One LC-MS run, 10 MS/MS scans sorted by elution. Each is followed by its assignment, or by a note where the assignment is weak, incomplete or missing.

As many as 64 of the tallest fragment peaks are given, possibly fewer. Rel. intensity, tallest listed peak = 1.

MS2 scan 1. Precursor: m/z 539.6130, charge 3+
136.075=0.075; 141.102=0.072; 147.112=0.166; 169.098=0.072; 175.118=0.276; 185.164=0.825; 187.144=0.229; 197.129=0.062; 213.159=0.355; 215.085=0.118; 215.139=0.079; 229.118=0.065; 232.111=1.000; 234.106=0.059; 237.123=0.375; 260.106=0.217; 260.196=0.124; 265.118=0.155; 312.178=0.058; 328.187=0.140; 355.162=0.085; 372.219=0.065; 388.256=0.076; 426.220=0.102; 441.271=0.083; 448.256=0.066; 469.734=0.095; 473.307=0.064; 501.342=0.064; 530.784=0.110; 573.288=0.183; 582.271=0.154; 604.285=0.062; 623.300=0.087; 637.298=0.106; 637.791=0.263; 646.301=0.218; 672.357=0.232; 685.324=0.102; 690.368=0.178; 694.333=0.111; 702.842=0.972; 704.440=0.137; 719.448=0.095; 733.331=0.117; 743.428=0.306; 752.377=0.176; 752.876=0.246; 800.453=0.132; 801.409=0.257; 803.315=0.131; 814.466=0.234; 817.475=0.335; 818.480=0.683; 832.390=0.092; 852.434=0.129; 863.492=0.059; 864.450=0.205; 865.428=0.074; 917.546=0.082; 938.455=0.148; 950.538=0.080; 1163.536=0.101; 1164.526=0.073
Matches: {"IVLQN(-17.03)GAHEVFNHR": 0.70}
Interpreted peaks:
136.075=0.075 [n/a]; 141.102=0.072 [n/a]; 147.112=0.166 [n/a]; 169.098=0.072 [n/a]; 175.118=0.276 [y1+]; 185.164=0.825 [a2+]; 187.144=0.229 [n/a]; 197.129=0.062 [n/a]; 213.159=0.355 [b2+]; 215.085=0.118 [n/a]; 215.139=0.079 [n/a]; 229.118=0.065 [n/a]; 232.111=1.000 [n/a]; 234.106=0.059 [n/a]; 237.123=0.375 [n/a]; 260.106=0.217 [n/a]; 260.196=0.124 [n/a]; 265.118=0.155 [n/a]; 312.178=0.058 [y2+]; 328.187=0.140 [n/a]; 355.162=0.085 [n/a]; 372.219=0.065 [n/a]; 388.256=0.076 [n/a]; 426.220=0.102 [y3+]; 441.271=0.083 [n/a]; 448.256=0.066 [n/a]; 469.734=0.095 [y7++]; 473.307=0.064 [n/a]; 501.342=0.064 [n/a]; 530.784=0.110 [n/a]; 573.288=0.183 [y4+]; 582.271=0.154 [y10++]; 604.285=0.062 [n/a]; 623.300=0.087 [n/a]; 637.298=0.106 [y11-H2O++]; 637.791=0.263 [y11-NH3++]; 646.301=0.218 [y11++]; 672.357=0.232 [y5+]; 685.324=0.102 [n/a]; 690.368=0.178 [n/a]; 694.333=0.111 [y12-NH3++]; 702.842=0.972 [y12++]; 704.440=0.137 [n/a]; 719.448=0.095 [n/a]; 733.331=0.117 [n/a]; 743.428=0.306 [n/a]; 752.377=0.176 [y13++]; 752.876=0.246 [y13++ iso1]; 800.453=0.132 [n/a]; 801.409=0.257 [y6+]; 803.315=0.131 [n/a]; 814.466=0.234 [n/a]; 817.475=0.335 [n/a]; 818.480=0.683 [n/a]; 832.390=0.092 [n/a]; 852.434=0.129 [n/a]; 863.492=0.059 [n/a]; 864.450=0.205 [n/a]; 865.428=0.074 [n/a]; 917.546=0.082 [n/a]; 938.455=0.148 [y7+]; 950.538=0.080 [n/a]; 1163.536=0.101 [y10+]; 1164.526=0.073 [n/a]

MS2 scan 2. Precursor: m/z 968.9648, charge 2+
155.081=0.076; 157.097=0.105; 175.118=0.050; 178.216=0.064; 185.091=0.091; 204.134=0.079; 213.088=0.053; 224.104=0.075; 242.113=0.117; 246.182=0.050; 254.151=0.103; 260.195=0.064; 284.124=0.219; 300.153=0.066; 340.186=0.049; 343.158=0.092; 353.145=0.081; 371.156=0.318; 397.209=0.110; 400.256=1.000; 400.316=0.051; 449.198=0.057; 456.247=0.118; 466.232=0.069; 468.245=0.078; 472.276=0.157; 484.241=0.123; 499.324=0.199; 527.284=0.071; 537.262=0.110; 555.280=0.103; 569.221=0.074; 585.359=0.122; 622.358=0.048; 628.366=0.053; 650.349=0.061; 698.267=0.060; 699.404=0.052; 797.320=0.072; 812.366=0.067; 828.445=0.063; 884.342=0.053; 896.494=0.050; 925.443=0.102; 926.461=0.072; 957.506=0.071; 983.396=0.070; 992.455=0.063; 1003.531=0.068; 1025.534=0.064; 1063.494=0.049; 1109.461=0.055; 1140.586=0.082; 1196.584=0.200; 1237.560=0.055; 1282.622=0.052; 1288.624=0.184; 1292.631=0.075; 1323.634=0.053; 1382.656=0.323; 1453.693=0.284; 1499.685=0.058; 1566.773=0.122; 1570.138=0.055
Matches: {"SPGELAWD(-18.01)AAEEAEVPGVK": 0.75, "SPGELAWDAAE(-18.01)EAEVPGVK": 0.10}
The doubt is over which residue is modified.
Interpreted peaks for the first candidate:
155.081=0.076 [PG internal]; 157.097=0.105 [a2+]; 175.118=0.050 [n/a]; 178.216=0.064 [n/a]; 185.091=0.091 [b2+]; 204.134=0.079 [n/a]; 213.088=0.053 [n/a]; 224.104=0.075 [b3-H2O+]; 242.113=0.117 [b3+]; 246.182=0.050 [y2+]; 254.151=0.103 [VPG internal]; 260.195=0.064 [n/a]; 284.124=0.219 [PGE internal]; 300.153=0.066 [GEL internal]; 340.186=0.049 [n/a]; 343.158=0.092 [n/a]; 353.145=0.081 [b4-H2O+]; 371.156=0.318 [b4+]; 397.209=0.110 [PGEL internal]; 400.256=1.000 [y4+]; 400.316=0.051 [n/a]; 449.198=0.057 [n/a]; 456.247=0.118 [a5+]; 466.232=0.069 [b5-H2O+]; 468.245=0.078 [PGELA internal]; 472.276=0.157 [n/a]; 484.241=0.123 [b5+]; 499.324=0.199 [y5+]; 527.284=0.071 [a6+]; 537.262=0.110 [b6-H2O+]; 555.280=0.103 [b6+]; 569.221=0.074 [n/a]; 585.359=0.122 [n/a]; 622.358=0.048 [n/a]; 628.366=0.053 [y6+]; 650.349=0.061 [n/a]; 698.267=0.060 [n/a]; 699.404=0.052 [y7+]; 797.320=0.072 [n/a]; 812.366=0.067 [n/a]; 828.445=0.063 [y8+]; 884.342=0.053 [n/a]; 896.494=0.050 [n/a]; 925.443=0.102 [y18++]; 926.461=0.072 [n/a]; 957.506=0.071 [n/a]; 983.396=0.070 [n/a]; 992.455=0.063 [n/a]; 1003.531=0.068 [n/a]; 1025.534=0.064 [n/a]; 1063.494=0.049 [n/a]; 1109.461=0.055 [n/a]; 1140.586=0.082 [n/a]; 1196.584=0.200 [y12+]; 1237.560=0.055 [n/a]; 1282.622=0.052 [n/a]; 1288.624=0.184 [n/a]; 1292.631=0.075 [n/a]; 1323.634=0.053 [n/a]; 1382.656=0.323 [y13+]; 1453.693=0.284 [y14+]; 1499.685=0.058 [n/a]; 1566.773=0.122 [y15+]; 1570.138=0.055 [n/a]

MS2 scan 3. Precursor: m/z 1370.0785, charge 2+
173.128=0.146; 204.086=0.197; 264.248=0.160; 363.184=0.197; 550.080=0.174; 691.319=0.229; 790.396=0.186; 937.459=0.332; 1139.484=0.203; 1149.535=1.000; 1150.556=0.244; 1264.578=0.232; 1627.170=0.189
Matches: {"SIAQDDAGADDWETDPDFVNDVSEK": 0.90}
Interpreted peaks:
173.128=0.146 [a2+]; 204.086=0.197 [n/a]; 264.248=0.160 [n/a]; 363.184=0.197 [y3+]; 550.080=0.174 [n/a]; 691.319=0.229 [y6+]; 790.396=0.186 [y7+]; 937.459=0.332 [y8+]; 1139.484=0.203 [n/a]; 1149.535=1.000 [y10+]; 1150.556=0.244 [n/a]; 1264.578=0.232 [y11+]; 1627.170=0.189 [n/a]

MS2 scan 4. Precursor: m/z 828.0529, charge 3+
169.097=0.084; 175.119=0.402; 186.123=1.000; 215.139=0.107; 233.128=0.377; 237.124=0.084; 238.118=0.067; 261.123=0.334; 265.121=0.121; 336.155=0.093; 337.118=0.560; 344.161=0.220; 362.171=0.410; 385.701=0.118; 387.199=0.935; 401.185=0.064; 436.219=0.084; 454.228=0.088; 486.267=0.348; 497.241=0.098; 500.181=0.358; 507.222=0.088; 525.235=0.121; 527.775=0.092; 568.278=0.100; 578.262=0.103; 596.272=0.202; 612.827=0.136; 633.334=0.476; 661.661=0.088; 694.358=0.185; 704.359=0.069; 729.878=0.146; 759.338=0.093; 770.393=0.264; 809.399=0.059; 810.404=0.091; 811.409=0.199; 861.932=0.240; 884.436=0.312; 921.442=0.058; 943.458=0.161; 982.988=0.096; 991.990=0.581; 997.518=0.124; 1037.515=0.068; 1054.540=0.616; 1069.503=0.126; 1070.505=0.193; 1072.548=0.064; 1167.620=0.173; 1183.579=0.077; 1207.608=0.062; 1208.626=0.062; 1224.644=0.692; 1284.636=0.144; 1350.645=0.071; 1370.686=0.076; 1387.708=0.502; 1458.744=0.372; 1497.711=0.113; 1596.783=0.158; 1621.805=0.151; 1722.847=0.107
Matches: unknown

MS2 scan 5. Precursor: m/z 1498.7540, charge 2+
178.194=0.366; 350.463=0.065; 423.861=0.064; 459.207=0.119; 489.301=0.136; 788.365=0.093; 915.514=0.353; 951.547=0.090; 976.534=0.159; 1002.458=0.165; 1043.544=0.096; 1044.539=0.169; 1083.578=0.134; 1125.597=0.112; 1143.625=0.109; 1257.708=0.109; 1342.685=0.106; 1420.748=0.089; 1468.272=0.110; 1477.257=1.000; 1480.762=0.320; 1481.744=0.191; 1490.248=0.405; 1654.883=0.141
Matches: {"ISEELTDVDSPLPHYRVEPSLEGALTK selected as M+1": 0.90}
Interpreted peaks:
178.194=0.366 [n/a]; 350.463=0.065 [n/a]; 423.861=0.064 [n/a]; 459.207=0.119 [b4+]; 489.301=0.136 [y5+]; 788.365=0.093 [b7+]; 915.514=0.353 [y9+]; 951.547=0.090 [n/a]; 976.534=0.159 [n/a]; 1002.458=0.165 [b9+]; 1043.544=0.096 [n/a]; 1044.539=0.169 [n/a]; 1083.578=0.134 [n/a]; 1125.597=0.112 [n/a]; 1143.625=0.109 [y11+]; 1257.708=0.109 [n/a]; 1342.685=0.106 [n/a]; 1420.748=0.089 [n/a]; 1468.272=0.110 [n/a]; 1477.257=1.000 [n/a]; 1480.762=0.320 [n/a]; 1481.744=0.191 [n/a]; 1490.248=0.405 [n/a]; 1654.883=0.141 [n/a]

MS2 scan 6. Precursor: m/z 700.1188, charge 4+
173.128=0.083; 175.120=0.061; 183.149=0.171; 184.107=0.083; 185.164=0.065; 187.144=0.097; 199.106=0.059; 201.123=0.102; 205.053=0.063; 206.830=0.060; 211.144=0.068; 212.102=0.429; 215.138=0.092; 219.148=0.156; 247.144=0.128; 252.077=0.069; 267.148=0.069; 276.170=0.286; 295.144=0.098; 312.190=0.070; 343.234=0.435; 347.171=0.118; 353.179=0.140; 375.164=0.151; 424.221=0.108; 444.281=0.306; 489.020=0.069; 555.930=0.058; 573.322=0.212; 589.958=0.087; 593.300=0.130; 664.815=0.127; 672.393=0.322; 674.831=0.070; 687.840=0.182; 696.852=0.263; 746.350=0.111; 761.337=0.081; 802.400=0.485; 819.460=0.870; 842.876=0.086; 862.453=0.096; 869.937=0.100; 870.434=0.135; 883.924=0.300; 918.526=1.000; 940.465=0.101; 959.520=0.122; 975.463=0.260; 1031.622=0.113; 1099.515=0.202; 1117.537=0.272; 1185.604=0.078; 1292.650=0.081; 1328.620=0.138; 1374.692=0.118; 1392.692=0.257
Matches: {"FKPS(+27.99)YVHSFGLTPNYIVFVETPVK": 0.15, "FKPSYVHS(+27.99)FGLTPNYIVFVETPVK": 0.15, "FKPSYVHSFGLT(+27.99)PNYIVFVETPVK": 0.05}
The doubt is over which residue is modified.
Interpreted peaks for the first candidate:
173.128=0.083 [n/a]; 175.120=0.061 [n/a]; 183.149=0.171 [n/a]; 184.107=0.083 [PN-CO internal]; 185.164=0.065 [n/a]; 187.144=0.097 [LT-CO internal]; 199.106=0.059 [TP internal]; 201.123=0.102 [n/a]; 205.053=0.063 [n/a]; 206.830=0.060 [n/a]; 211.144=0.068 [n/a]; 212.102=0.429 [PN internal]; 215.138=0.092 [LT internal]; 219.148=0.156 [VF-CO internal]; 247.144=0.128 [VF internal]; 252.077=0.069 [n/a]; 267.148=0.069 [n/a]; 276.170=0.286 [b2+]; 295.144=0.098 [n/a]; 312.190=0.070 [LTP internal]; 343.234=0.435 [y3+]; 347.171=0.118 [n/a]; 353.179=0.140 [n/a]; 375.164=0.151 [PNY internal]; 424.221=0.108 [n/a]; 444.281=0.306 [y4+]; 489.020=0.069 [n/a]; 555.930=0.058 [n/a]; 573.322=0.212 [y5+]; 589.958=0.087 [n/a]; 593.300=0.130 [n/a]; 664.815=0.127 [n/a]; 672.393=0.322 [y6+]; 674.831=0.070 [n/a]; 687.840=0.182 [b12-H2O++]; 696.852=0.263 [b12++]; 746.350=0.111 [n/a]; 761.337=0.081 [n/a]; 802.400=0.485 [b14++]; 819.460=0.870 [y7+]; 842.876=0.086 [n/a]; 862.453=0.096 [n/a]; 869.937=0.100 [n/a]; 870.434=0.135 [n/a]; 883.924=0.300 [b15++]; 918.526=1.000 [y8+]; 940.465=0.101 [b16++]; 959.520=0.122 [n/a]; 975.463=0.260 [n/a]; 1031.622=0.113 [y9+]; 1099.515=0.202 [n/a]; 1117.537=0.272 [n/a]; 1185.604=0.078 [n/a]; 1292.650=0.081 [n/a]; 1328.620=0.138 [n/a]; 1374.692=0.118 [b12-H2O+]; 1392.692=0.257 [b12+]

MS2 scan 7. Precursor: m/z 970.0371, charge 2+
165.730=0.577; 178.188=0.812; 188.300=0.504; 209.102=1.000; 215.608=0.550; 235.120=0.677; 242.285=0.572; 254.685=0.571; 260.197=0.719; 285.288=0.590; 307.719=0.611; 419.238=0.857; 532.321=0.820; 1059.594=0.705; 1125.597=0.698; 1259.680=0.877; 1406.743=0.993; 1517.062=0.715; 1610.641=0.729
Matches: {"IPHAIFSLSNLQELDLK selected as M+1": 0.90}
Interpreted peaks:
165.730=0.577 [n/a]; 178.188=0.812 [n/a]; 188.300=0.504 [n/a]; 209.102=1.000 [n/a]; 215.608=0.550 [n/a]; 235.120=0.677 [n/a]; 242.285=0.572 [n/a]; 254.685=0.571 [n/a]; 260.197=0.719 [y2+]; 285.288=0.590 [n/a]; 307.719=0.611 [n/a]; 419.238=0.857 [b4+]; 532.321=0.820 [b5+]; 1059.594=0.705 [n/a]; 1125.597=0.698 [n/a]; 1259.680=0.877 [y11+]; 1406.743=0.993 [y12+]; 1517.062=0.715 [n/a]; 1610.641=0.729 [n/a]

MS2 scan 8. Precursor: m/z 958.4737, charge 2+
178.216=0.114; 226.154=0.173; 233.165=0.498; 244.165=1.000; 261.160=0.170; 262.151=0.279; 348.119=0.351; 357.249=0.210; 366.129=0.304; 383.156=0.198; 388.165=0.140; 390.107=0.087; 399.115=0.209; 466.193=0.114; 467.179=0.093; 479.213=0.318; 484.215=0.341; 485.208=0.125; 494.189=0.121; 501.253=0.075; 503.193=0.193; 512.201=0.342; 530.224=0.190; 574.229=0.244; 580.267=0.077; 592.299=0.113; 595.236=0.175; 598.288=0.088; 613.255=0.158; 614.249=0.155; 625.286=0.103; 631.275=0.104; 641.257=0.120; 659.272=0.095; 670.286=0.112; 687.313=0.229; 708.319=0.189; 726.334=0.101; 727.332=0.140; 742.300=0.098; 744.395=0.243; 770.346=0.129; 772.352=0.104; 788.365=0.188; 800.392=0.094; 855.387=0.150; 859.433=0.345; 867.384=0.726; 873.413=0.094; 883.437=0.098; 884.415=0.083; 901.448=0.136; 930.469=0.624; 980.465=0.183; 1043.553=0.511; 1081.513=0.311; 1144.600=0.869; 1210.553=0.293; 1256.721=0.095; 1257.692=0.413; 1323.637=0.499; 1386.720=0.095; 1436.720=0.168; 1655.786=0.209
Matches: {"FLD(-18.01)GDELTLADC(+57.02)NLLPK": 0.45, "FLDGD(-18.01)ELTLADC(+57.02)NLLPK": 0.45}
The doubt is over which residue is modified.
Interpreted peaks for the first candidate:
178.216=0.114 [n/a]; 226.154=0.173 [y2-H2O+]; 233.165=0.498 [a2+]; 244.165=1.000 [y2+]; 261.160=0.170 [b2+]; 262.151=0.279 [n/a]; 348.119=0.351 [n/a]; 357.249=0.210 [y3+]; 366.129=0.304 [n/a]; 383.156=0.198 [LD(-18.01)GD internal]; 388.165=0.140 [C(+57.02)NL internal]; 390.107=0.087 [DC(+57.02)N internal]; 399.115=0.209 [D(-18.01)GDE internal]; 466.193=0.114 [n/a]; 467.179=0.093 [n/a]; 479.213=0.318 [n/a]; 484.215=0.341 [n/a]; 485.208=0.125 [n/a]; 494.189=0.121 [n/a]; 501.253=0.075 [n/a]; 503.193=0.193 [DC(+57.02)NL internal]; 512.201=0.342 [n/a]; 530.224=0.190 [b5+]; 574.229=0.244 [n/a]; 580.267=0.077 [n/a]; 592.299=0.113 [n/a]; 595.236=0.175 [n/a]; 598.288=0.088 [n/a]; 613.255=0.158 [n/a]; 614.249=0.155 [n/a]; 625.286=0.103 [n/a]; 631.275=0.104 [a6+]; 641.257=0.120 [b6-H2O+]; 659.272=0.095 [b6+]; 670.286=0.112 [n/a]; 687.313=0.229 [n/a]; 708.319=0.189 [n/a]; 726.334=0.101 [n/a]; 727.332=0.140 [n/a]; 742.300=0.098 [n/a]; 744.395=0.243 [n/a]; 770.346=0.129 [n/a]; 772.352=0.104 [b7+]; 788.365=0.188 [n/a]; 800.392=0.094 [n/a]; 855.387=0.150 [b8-H2O+]; 859.433=0.345 [y7+]; 867.384=0.726 [n/a]; 873.413=0.094 [n/a]; 883.437=0.098 [n/a]; 884.415=0.083 [n/a]; 901.448=0.136 [n/a]; 930.469=0.624 [y8+]; 980.465=0.183 [n/a]; 1043.553=0.511 [y9+]; 1081.513=0.311 [n/a]; 1144.600=0.869 [y10+]; 1210.553=0.293 [n/a]; 1256.721=0.095 [n/a]; 1257.692=0.413 [y11+]; 1323.637=0.499 [n/a]; 1386.720=0.095 [y12+]; 1436.720=0.168 [n/a]; 1655.786=0.209 [y15+]

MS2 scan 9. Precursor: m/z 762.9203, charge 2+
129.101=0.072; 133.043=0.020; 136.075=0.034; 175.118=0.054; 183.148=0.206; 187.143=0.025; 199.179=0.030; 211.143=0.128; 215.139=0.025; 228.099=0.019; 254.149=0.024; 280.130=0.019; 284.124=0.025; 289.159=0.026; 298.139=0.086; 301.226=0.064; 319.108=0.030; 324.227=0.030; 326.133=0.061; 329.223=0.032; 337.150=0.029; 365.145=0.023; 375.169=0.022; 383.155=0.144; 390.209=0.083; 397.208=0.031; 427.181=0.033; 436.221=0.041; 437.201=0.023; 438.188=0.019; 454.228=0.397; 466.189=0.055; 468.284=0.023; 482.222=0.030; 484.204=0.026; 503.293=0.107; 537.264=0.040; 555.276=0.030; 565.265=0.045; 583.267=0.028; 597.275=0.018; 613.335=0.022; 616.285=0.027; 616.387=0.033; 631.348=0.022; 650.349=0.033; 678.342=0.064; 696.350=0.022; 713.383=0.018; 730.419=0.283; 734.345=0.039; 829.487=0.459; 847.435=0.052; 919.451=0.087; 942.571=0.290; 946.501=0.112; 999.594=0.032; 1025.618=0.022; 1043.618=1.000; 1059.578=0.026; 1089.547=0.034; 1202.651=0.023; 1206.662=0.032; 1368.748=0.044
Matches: {"GVD(-18.01)EVTIVNILTNR": 0.80, "GVDE(-18.01)VTIVNILTNR": 0.10}
The doubt is over which residue is modified.
Interpreted peaks for the first candidate:
129.101=0.072 [a2+]; 133.043=0.020 [n/a]; 136.075=0.034 [n/a]; 175.118=0.054 [y1+]; 183.148=0.206 [n/a]; 187.143=0.025 [TI-CO internal]; 199.179=0.030 [n/a]; 211.143=0.128 [n/a]; 215.139=0.025 [TI internal]; 228.099=0.019 [n/a]; 254.149=0.024 [n/a]; 280.130=0.019 [n/a]; 284.124=0.025 [n/a]; 289.159=0.026 [y2+]; 298.139=0.086 [n/a]; 301.226=0.064 [n/a]; 319.108=0.030 [n/a]; 324.227=0.030 [n/a]; 326.133=0.061 [VD(-18.01)E internal]; 329.223=0.032 [n/a]; 337.150=0.029 [n/a]; 365.145=0.023 [b4-H2O+]; 375.169=0.022 [n/a]; 383.155=0.144 [b4+]; 390.209=0.083 [y3+]; 397.208=0.031 [n/a]; 427.181=0.033 [D(-18.01)EVT internal]; 436.221=0.041 [n/a]; 437.201=0.023 [n/a]; 438.188=0.019 [n/a]; 454.228=0.397 [a5+]; 466.189=0.055 [n/a]; 468.284=0.023 [n/a]; 482.222=0.030 [b5+]; 484.204=0.026 [n/a]; 503.293=0.107 [y4+]; 537.264=0.040 [n/a]; 555.276=0.030 [a6+]; 565.265=0.045 [b6-H2O+]; 583.267=0.028 [b6+]; 597.275=0.018 [n/a]; 613.335=0.022 [n/a]; 616.285=0.027 [n/a]; 616.387=0.033 [n/a]; 631.348=0.022 [n/a]; 650.349=0.033 [n/a]; 678.342=0.064 [b7-H2O+]; 696.350=0.022 [b7+]; 713.383=0.018 [y6-NH3+]; 730.419=0.283 [y6+]; 734.345=0.039 [n/a]; 829.487=0.459 [y7+]; 847.435=0.052 [n/a]; 919.451=0.087 [n/a]; 942.571=0.290 [y8+]; 946.501=0.112 [n/a]; 999.594=0.032 [n/a]; 1025.618=0.022 [y9-H2O+]; 1043.618=1.000 [y9+]; 1059.578=0.026 [n/a]; 1089.547=0.034 [n/a]; 1202.651=0.023 [n/a]; 1206.662=0.032 [n/a]; 1368.748=0.044 [y12+]

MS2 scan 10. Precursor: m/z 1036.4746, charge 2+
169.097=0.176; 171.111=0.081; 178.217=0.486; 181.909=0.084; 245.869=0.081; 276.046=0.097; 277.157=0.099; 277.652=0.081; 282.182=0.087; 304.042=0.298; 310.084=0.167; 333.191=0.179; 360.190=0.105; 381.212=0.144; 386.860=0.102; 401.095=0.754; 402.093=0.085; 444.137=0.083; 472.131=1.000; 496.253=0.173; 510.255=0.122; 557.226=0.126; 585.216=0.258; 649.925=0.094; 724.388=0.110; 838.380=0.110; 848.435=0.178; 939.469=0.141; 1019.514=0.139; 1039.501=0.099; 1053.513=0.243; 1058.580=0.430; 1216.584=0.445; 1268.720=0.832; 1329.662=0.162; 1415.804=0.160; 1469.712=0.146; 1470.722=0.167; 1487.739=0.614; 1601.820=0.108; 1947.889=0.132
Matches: {"C(+39.99)C(+57.02)PAIGTLYNTNTLESFK": 0.90}
Interpreted peaks:
169.097=0.176 [PA internal]; 171.111=0.081 [n/a]; 178.217=0.486 [n/a]; 181.909=0.084 [n/a]; 245.869=0.081 [n/a]; 276.046=0.097 [a2+]; 277.157=0.099 [y2-NH3+]; 277.652=0.081 [n/a]; 282.182=0.087 [PAI internal]; 304.042=0.298 [b2+]; 310.084=0.167 [n/a]; 333.191=0.179 [n/a]; 360.190=0.105 [n/a]; 381.212=0.144 [y3+]; 386.860=0.102 [n/a]; 401.095=0.754 [b3+]; 402.093=0.085 [n/a]; 444.137=0.083 [a4+]; 472.131=1.000 [b4+]; 496.253=0.173 [n/a]; 510.255=0.122 [y4+]; 557.226=0.126 [n/a]; 585.216=0.258 [b5+]; 649.925=0.094 [n/a]; 724.388=0.110 [y6+]; 838.380=0.110 [n/a]; 848.435=0.178 [n/a]; 939.469=0.141 [y8+]; 1019.514=0.139 [n/a]; 1039.501=0.099 [n/a]; 1053.513=0.243 [y9+]; 1058.580=0.430 [n/a]; 1216.584=0.445 [y10+]; 1268.720=0.832 [n/a]; 1329.662=0.162 [y11+]; 1415.804=0.160 [n/a]; 1469.712=0.146 [n/a]; 1470.722=0.167 [y13-NH3+]; 1487.739=0.614 [y13+]; 1601.820=0.108 [n/a]; 1947.889=0.132 [n/a]

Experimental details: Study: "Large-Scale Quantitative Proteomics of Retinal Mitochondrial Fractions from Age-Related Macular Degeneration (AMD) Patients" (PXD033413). Taxonomy: Homo sapiens. Proteins were subjected to digestion with trypsin. What were the spectra measured on? Orbitrap Fusion Lumos.